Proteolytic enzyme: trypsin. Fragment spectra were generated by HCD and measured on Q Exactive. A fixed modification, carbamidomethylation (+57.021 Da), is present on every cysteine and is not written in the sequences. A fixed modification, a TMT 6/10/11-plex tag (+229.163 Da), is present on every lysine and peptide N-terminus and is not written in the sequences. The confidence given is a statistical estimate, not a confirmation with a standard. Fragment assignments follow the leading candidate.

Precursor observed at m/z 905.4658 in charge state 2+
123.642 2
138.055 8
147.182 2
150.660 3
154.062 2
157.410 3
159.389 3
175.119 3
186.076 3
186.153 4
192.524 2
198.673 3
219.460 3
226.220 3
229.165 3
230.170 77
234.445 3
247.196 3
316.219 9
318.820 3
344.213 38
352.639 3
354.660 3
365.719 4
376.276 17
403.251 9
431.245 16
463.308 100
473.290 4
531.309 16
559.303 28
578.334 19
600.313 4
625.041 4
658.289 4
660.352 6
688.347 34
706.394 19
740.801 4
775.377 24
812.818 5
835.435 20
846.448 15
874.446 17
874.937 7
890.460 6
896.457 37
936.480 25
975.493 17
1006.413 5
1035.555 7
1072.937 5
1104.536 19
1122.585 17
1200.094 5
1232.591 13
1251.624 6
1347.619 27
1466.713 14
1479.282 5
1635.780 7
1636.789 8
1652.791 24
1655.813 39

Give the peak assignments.
376.276 -> y1 +K; 463.308 -> y2 +S; 578.334 -> y3 +D; 706.394 -> y4 +Q; 835.435 -> y5 +E; 936.480 -> y6 +T; 1035.555 -> y7 +V; 1122.585 -> y8 +S; 1251.624 -> y9 +E; 1466.713 -> y11 +SQ; 344.213 -> b1 +N; 431.245 -> b2 +S; 559.303 -> b3 +Q; 688.347 -> b4 +E; 775.377 -> b5 +S; 874.446 -> b6 +V; 975.493 -> b7 +T; 1104.536 -> b8 +E; 1232.591 -> b9 +Q; 1347.619 -> b10 +D; 316.219 -> a1; 403.251 -> a2; 531.309 -> a3; 660.352 -> a4; 846.448 -> a6; 896.457 -> p-H2O++; 230.170 -> tag ion

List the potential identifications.
NSQESVTEQDSK (99%)

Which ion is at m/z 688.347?
The identity of the m/z 688.347 peak is b4: the first 4 residues (NSQE), charge 1+.